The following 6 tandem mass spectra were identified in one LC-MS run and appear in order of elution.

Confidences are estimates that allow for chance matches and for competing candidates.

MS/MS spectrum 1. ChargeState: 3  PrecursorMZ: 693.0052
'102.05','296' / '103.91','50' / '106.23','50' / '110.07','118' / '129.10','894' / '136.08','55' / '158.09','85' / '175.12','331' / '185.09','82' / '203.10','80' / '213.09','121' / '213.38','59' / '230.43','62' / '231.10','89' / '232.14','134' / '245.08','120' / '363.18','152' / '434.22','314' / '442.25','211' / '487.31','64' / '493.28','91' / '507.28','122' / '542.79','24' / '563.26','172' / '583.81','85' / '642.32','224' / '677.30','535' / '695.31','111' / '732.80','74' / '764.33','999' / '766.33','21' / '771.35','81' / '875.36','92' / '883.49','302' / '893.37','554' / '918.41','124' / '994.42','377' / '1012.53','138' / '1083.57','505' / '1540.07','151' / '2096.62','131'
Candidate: KLQRELDEATESNEAMGR (firm, 99%)
Cleavages seen: 12 of 17
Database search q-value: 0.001
Observed mass: 2075.994 Da
Interpreted peaks:
* 175.12 = y(1)
* 232.14 = y(2)
* 363.18 = y(3)
* 434.22 = y(4)
* 563.26 = y(5)
* 677.30 = y(6)
* 764.33 = y(7)
* 893.37 = y(8)
* 994.42 = y(9)
* 918.41 = y(16)^2
* 883.49 = b(7)
* 442.25 = b(7)^2
* 1012.53 = b(8)
* 1083.57 = b(9)
* 158.09 = y(1)-NH3
* 875.36 = y(8)-H2O
* 583.81 = b(10)-H2O^2
* 203.10 = internal-TE-CO
* 213.09 = internal-TE-H2O
* 231.10 = internal-TE
* 245.08 = internal-DE
* 102.05 = immonium E

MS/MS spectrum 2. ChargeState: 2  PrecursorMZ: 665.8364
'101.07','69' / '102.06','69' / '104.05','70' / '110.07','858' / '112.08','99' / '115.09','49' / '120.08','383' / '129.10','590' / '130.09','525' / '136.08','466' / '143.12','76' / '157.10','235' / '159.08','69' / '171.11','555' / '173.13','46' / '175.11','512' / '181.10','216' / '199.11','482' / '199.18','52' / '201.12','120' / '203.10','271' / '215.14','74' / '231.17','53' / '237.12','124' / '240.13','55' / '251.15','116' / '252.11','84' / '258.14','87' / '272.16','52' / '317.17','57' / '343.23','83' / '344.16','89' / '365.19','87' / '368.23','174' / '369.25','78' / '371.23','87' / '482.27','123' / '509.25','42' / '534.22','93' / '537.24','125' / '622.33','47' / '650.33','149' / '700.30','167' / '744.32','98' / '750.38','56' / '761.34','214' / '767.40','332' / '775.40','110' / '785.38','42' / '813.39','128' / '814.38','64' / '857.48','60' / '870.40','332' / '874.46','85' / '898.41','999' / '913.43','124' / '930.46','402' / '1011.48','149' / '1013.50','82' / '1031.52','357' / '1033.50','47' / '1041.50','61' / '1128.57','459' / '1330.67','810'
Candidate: TTPTYGDLNHLV (firm, 99%)
Cleavages seen: 7 of 11
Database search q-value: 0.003
Observed mass: 1329.658 Da
Interpreted peaks:
* 231.17 = y(2)
* 368.23 = y(3)
* 482.27 = y(4)
* 767.40 = y(7)
* 930.46 = y(8)
* 1031.52 = y(9)
* 1128.57 = y(10)
* 203.10 = b(2)
* 750.38 = y(7)-NH3
* 913.43 = y(8)-NH3
* 1013.50 = y(9)-H2O
* 175.11 = a(2)
* 272.16 = a(3)
* 365.19 = internal-LNH
* 534.22 = internal-PTYGD
* 110.07 = immonium H
* 136.08 = immonium Y

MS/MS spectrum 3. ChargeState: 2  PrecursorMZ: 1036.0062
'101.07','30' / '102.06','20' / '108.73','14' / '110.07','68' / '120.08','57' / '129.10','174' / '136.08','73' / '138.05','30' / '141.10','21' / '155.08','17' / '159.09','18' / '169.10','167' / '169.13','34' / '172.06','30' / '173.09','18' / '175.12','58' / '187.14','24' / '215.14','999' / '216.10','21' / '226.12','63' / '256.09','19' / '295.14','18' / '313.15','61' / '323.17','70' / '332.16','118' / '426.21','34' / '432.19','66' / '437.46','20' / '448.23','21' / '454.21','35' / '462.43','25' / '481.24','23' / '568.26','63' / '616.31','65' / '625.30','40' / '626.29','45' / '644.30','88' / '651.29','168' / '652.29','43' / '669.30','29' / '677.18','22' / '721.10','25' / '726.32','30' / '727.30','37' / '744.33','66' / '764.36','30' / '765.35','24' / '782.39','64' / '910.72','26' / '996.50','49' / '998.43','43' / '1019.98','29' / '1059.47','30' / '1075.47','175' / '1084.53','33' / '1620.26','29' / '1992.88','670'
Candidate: PAYPAGSPGYNPPQMNTLPV (good, 90%)
Cleavages seen: 4 of 19
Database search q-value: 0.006
Observed mass: 2069.998 Da
Interpreted peaks:
* 215.14 = y(2)
* 169.10 = b(2)
* 332.16 = b(3)
* 644.30 = b(7)
* 626.29 = b(7)-H2O
* 141.10 = a(2)
* 616.31 = a(7)
* 216.10 = internal-AGS
* 226.12 = internal-PAG
* 313.15 = internal-PAGS
* 323.17 = internal-PPQ
* 432.19 = internal-PGYN
* 454.21 = internal-PPQM
* 568.26 = internal-PPQMN
* 669.30 = internal-PPQMNT
* 101.07 = immonium Q
* 136.08 = immonium Y

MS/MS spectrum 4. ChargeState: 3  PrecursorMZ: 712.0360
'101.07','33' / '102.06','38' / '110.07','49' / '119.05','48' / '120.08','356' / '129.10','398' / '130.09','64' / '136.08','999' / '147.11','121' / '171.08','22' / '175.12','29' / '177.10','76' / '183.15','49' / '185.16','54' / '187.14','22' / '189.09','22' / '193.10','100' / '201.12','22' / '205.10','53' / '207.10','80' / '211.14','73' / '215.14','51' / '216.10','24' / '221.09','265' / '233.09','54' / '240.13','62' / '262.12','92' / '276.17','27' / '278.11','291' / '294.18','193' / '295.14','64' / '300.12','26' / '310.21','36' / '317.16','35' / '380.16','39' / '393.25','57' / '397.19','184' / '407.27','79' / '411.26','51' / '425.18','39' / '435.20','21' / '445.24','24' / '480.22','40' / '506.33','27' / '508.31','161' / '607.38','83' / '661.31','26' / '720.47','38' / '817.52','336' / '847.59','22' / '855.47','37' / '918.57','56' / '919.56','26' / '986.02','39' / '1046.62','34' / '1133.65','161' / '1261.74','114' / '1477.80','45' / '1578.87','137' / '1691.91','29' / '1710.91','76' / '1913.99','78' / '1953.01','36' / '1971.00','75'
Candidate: YGGFMTSEKSQTPLVTLFK (firm, 99%)
Cleavages seen: 16 of 18
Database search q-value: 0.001
Observed mass: 2133.086 Da
Interpreted peaks:
* 147.11 = y(1)
* 294.18 = y(2)
* 407.27 = y(3)
* 508.31 = y(4)
* 607.38 = y(5)
* 720.47 = y(6)
* 817.52 = y(7)
* 918.57 = y(8)
* 1046.62 = y(9)
* 1133.65 = y(10)
* 1261.74 = y(11)
* 1578.87 = y(14)
* 855.47 = y(15)^2
* 1913.99 = y(17)
* 986.02 = y(18)^2
* 221.09 = b(2)
* 278.11 = b(3)
* 425.18 = b(4)
* 129.10 = y(1)-H2O
* 130.09 = y(1)-NH3
* 276.17 = y(2)-H2O
* 1691.91 = y(15)-H2O
* 1953.01 = y(18)-H2O
* 193.10 = a(2)
* 397.19 = a(4)
* 171.08 = internal-TS-H2O
* 177.10 = internal-GF-CO
* 183.15 = internal-PL-CO
* 187.14 = internal-TL-CO
* 189.09 = internal-TS
* 201.12 = internal-VT
* 205.10 = internal-GF
* 211.14 = internal-PL
* 215.14 = internal-TL
* 216.10 = internal-SQ
* 233.09 = internal-MT
* 262.12 = internal-GGF
* 310.21 = internal-PLV
* 411.26 = internal-TPLV
* 445.24 = internal-KSQT
* 101.07 = immonium Q
* 102.06 = immonium E
* 120.08 = immonium F
* 136.08 = immonium Y

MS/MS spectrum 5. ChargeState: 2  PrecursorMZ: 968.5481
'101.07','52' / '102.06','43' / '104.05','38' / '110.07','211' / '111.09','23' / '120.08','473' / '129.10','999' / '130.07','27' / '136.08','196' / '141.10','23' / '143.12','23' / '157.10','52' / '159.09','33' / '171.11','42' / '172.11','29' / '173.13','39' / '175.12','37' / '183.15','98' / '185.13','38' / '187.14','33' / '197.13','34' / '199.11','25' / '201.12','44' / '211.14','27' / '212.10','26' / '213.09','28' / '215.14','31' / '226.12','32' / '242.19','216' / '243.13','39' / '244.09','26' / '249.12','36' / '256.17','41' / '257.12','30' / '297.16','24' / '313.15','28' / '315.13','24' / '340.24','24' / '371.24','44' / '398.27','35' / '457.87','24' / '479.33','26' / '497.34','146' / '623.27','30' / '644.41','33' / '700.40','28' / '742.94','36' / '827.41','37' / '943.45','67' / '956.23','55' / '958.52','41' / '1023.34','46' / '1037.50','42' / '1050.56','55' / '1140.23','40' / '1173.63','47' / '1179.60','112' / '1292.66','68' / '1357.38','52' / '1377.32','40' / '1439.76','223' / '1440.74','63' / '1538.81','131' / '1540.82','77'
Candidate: GVLKVFLENVIRDAVTY (good, 90%)
Cleavages seen: 6 of 16
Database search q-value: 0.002
Observed mass: 1935.082 Da
Interpreted peaks:
* 1050.56 = y(9)
* 1179.60 = y(10)
* 1292.66 = y(11)
* 1439.76 = y(12)
* 1538.81 = y(13)
* 157.10 = b(2)
* 398.27 = b(4)
* 497.34 = b(5)
* 644.41 = b(6)
* 479.33 = b(5)-H2O
* 129.10 = a(2)
* 242.19 = a(3)
* 143.12 = internal-AV-CO
* 171.11 = internal-AV
* 173.13 = internal-VT-CO
* 201.12 = internal-VT
* 215.14 = internal-LE-CO
* 243.13 = internal-LE
* 244.09 = internal-EN
* 102.06 = immonium E
* 120.08 = immonium F
* 136.08 = immonium Y

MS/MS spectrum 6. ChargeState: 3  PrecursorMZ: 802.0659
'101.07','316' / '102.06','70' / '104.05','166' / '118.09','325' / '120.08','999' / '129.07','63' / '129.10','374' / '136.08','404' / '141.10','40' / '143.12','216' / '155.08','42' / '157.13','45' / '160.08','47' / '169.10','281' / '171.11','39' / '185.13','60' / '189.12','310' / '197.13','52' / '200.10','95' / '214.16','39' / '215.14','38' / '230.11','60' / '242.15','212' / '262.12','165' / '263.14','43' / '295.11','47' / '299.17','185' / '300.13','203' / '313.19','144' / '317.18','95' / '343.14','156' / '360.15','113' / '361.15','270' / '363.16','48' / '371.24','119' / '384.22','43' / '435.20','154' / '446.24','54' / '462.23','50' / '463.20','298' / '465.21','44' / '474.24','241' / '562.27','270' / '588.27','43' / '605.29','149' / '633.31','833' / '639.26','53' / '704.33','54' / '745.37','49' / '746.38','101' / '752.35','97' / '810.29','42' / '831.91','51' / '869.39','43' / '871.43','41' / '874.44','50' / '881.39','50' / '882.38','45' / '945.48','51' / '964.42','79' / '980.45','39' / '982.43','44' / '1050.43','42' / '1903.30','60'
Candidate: MTQIMFETFNVPAMYVAIQAV (good, 90%)
Cleavages seen: 9 of 20
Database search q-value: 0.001
Observed mass: 2403.176 Da
Interpreted peaks:
* 118.09 = y(1)
* 189.12 = y(2)
* 317.18 = y(3)
* 361.15 = b(3)
* 474.24 = b(4)
* 605.29 = b(5)
* 752.35 = b(6)
* 881.39 = b(7)
* 982.43 = b(8)
* 171.11 = y(2)-H2O
* 299.17 = y(3)-H2O
* 343.14 = b(3)-H2O
* 964.42 = b(8)-H2O
* 446.24 = a(4)
* 313.19 = internal-AIQ
* 384.22 = internal-AIQA
* 462.23 = internal-TFNV
* 463.20 = internal-PAMY
* 562.27 = internal-PAMYV
* 633.31 = internal-PAMYVA
* 101.07 = immonium Q
* 102.06 = immonium E
* 104.05 = immonium M
* 120.08 = immonium F
* 136.08 = immonium Y

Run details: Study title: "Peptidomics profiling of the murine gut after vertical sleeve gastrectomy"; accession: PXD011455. Sampled organism(s): Mus musculus. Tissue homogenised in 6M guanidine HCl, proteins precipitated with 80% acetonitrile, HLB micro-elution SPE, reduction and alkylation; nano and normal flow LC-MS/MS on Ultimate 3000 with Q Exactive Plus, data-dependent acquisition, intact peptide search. Sample details: extract: 80% acetonitrile supernatant, HLB solid phase extraction, reduced and alkylated peptides. The peptides under study were measured in the absence of a protease digestion step.